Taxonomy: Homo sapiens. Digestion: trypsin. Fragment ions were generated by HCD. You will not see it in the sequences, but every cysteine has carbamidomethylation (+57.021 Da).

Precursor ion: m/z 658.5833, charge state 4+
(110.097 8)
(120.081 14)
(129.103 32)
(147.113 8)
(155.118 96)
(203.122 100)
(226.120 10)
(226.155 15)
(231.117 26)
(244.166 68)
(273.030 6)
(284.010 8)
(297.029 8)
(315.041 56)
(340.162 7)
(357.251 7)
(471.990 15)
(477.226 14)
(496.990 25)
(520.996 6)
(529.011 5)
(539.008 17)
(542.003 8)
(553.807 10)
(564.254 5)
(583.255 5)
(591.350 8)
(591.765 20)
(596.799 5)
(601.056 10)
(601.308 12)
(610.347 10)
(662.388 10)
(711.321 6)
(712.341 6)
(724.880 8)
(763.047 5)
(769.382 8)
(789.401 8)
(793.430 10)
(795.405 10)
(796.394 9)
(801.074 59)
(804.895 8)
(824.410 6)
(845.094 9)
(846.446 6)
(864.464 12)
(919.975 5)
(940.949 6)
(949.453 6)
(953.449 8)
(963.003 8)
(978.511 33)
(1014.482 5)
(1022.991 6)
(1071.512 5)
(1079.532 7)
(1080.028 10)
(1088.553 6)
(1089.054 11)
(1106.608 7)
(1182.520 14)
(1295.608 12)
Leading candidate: VMPQNHSFLENDLKNAMASFLPK (confidence 0.99)
Modified residues: none
Formula: C117H183N31O34S2
Bonds covered: 15 of 22
Protein's organism: Homo sapiens
Order not shown by the fragments: V1-M2, P3-Q4, N5-H6, S7-L9, N11-D12, S19-F20
Ions assigned:
mz,ion
120.081,imm. F
129.103,y1-H2O
147.113,y1
203.122,a2
226.120,internal PQ
226.155,y2-H2O
231.117,b2
244.166,y2
340.162,internal PQN
357.251,y3
477.226,internal PQNH
553.807,y10²⁺
564.254,internal PQNHS
591.350,y5
601.056,y21⁴⁺
601.308,y21⁴⁺ M+1
610.347,y11²⁺
662.388,y6
711.321,internal PQNHSF
724.880,y13²⁺
789.401,y14²⁺
793.430,y7
801.074,y21³⁺
864.464,y8
963.003,y17²⁺
978.511,y9
1080.028,y19-NH3²⁺
1088.553,y19²⁺
1089.054,y19²⁺ M+1
1106.608,y10